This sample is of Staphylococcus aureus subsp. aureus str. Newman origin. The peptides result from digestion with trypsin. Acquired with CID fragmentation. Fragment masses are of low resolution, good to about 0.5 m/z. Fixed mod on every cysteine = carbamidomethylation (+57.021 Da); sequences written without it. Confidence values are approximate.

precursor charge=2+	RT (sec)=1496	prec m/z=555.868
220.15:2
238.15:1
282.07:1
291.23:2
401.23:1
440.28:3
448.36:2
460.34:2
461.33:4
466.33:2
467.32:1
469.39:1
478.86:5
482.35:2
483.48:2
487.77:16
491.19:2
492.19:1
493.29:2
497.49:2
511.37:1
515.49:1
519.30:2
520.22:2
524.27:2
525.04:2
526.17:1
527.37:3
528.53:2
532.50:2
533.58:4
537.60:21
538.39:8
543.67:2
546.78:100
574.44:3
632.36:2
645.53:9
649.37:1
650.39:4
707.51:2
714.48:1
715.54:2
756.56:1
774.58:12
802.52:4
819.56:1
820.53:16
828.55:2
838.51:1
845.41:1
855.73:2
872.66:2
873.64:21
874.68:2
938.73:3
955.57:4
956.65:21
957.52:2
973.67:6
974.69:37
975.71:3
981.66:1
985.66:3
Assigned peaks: 461.33 = y4+; 574.44 = y5+; 645.53 = y6+; 774.58 = y7+; 873.64 = y8+; 974.69 = y9+; 487.77 = y9++; 650.39 = b6+; 820.53 = b8+; 956.65 = b9+; 220.15 = b2-H2O+; 448.36 = b4-H2O+; 519.30 = b5-H2O+; 802.52 = b8-H2O+; 938.73 = b9-H2O+; 546.78 = precursor-H2O++; 874.68 = y8+ M+1; 957.52 = b9+ M+1; 975.71 = y9+ M+1
Best hit: K[+8.0142]TVEALGLK[+8.0142]K[+8.0142]
Est. probability: 99%
Mods: a heavy SILAC label on K1, a heavy SILAC label on K9 and a heavy SILAC label on K10
Chemical formula: C31[13C]18H91N7[15N]6O14
Monoisotopic mass: 1109.7234 Da
From protein: Large ribosomal subunit protein uL30 (rpmD, A6QJ74)
Protein positions: 21-30
Species: Staphylococcus aureus
Residues the ladder does not order: G7-L8